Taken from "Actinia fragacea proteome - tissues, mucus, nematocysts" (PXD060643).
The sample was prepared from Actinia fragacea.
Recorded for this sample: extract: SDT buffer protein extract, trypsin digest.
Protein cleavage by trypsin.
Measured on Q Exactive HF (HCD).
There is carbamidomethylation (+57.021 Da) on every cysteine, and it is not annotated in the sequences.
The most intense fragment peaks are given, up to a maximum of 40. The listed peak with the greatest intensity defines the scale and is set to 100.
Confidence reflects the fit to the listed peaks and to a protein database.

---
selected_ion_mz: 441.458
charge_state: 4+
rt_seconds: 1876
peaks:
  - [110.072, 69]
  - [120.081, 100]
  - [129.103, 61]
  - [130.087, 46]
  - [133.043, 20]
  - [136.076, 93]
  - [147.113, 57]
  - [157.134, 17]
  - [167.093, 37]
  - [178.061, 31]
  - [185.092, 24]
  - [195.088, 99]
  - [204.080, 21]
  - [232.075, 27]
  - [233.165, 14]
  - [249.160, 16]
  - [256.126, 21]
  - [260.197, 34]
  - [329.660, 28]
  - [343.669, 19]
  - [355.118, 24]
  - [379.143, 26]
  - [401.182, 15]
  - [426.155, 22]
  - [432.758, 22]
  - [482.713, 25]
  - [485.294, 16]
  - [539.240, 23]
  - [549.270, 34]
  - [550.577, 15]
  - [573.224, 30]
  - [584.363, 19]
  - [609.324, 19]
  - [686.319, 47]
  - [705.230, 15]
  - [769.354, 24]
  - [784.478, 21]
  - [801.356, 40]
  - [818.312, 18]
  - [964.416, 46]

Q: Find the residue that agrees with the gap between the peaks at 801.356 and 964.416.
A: The separation is 163.060, consistent with tyrosine (Y) at residue mass 163.063.

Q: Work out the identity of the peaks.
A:
m/z 147.11: y1+ +K
m/z 260.20: y2+ +L
m/z 549.27: y4+ +CE
m/z 343.67: y5++ +H
m/z 801.36: y6+ +D
m/z 401.18: y6++
m/z 964.42: y7+ +Y
m/z 482.71: y7++
m/z 550.58: y13+++
m/z 539.24: b5+
m/z 129.10: y1-H2O+
m/z 130.09: y1-NH3+
m/z 167.09: GH-CO internal
m/z 195.09: GH internal
m/z 204.08: CA-CO internal
m/z 232.08: CA internal
m/z 355.12: GHC internal
m/z 379.14: CAF internal
m/z 426.16: GHCA internal
m/z 110.07: imm(H)
m/z 120.08: imm(F)
m/z 133.04: imm(C(cam))
m/z 136.08: imm(Y)

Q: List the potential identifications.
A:
1. IGHCAFLYDHCELK, 99%

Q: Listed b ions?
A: b5.

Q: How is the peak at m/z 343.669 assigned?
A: The signal at m/z 343.669 corresponds to y5++, namely the last 5 residues (HCELK), charge 2+.